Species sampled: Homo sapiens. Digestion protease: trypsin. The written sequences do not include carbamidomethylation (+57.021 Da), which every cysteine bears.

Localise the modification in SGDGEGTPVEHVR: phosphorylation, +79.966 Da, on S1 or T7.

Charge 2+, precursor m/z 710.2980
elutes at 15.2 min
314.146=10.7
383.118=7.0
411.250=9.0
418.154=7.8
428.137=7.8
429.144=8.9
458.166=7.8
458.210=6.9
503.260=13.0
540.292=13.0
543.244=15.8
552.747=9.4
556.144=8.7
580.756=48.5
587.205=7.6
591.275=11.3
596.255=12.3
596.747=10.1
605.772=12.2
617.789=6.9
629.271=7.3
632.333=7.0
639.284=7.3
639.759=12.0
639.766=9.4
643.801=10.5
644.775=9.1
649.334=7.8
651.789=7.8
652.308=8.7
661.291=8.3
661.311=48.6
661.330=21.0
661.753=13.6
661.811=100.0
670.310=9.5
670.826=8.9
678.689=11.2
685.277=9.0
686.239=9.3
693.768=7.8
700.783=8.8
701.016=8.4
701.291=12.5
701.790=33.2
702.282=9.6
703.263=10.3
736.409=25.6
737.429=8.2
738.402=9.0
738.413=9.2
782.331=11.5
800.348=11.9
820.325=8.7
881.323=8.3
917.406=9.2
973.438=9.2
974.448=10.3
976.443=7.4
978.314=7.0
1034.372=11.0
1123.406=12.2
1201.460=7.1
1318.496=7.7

T7 is the modified position, so the peptide reads SGDGEGT(+79.97)PVEHVR. ion(s): y10++ at 580.756, y7 at 917.406 and y8 at 974.448 | fits: T7 | does not fit: S1.

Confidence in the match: 0.99
Peak annotations:
411.250 → y3
428.137 → b5-H2O
503.260 → y9-H3PO4++
540.292 → y4
543.244 → y9-H2O++
580.756 → y10++
617.789 → y12-H3PO4++
629.271 → y11-H2O++
661.311 → precursor-H3PO4++
701.291 → precursor-H2O++
701.790 → precursor-NH3++
736.409 → y6
782.331 → b9-H3PO4
917.406 → y7
974.448 → y8